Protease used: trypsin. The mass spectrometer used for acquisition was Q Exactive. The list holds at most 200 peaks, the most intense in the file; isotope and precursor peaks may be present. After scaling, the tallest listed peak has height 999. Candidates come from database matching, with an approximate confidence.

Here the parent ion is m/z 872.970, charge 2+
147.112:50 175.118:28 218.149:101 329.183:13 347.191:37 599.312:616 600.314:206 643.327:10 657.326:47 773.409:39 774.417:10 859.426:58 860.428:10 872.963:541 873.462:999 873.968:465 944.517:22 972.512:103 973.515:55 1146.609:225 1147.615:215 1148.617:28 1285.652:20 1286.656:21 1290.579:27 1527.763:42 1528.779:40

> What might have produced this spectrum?
VRDLDPYIGQQIEAK [very high]

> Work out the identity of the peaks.
| m/z | ion |
|---|---|
| 147.112 | y1 |
| 218.149 | y2 |
| 329.183 | y3-H2O |
| 347.191 | y3 |
| 599.312 | b5 |
| 600.314 | b5+i |
| 643.327 | b11²⁺ |
| 773.409 | y7 |
| 774.417 | y7+i |
| 859.426 | b7 |
| 860.428 | b7+i |
| 872.963 | prec²⁺ |
| 873.462 | prec²⁺+i |
| 873.968 | prec²⁺+2i |
| 944.517 | a8 |
| 972.512 | b8 |
| 973.515 | b8+i |
| 1146.609 | y10 |
| 1147.615 | y10+i |
| 1148.617 | y10+2i |
| 1285.652 | b11 |
| 1286.656 | b11+i |
| 1527.763 | b13 |
| 1528.779 | b13+i |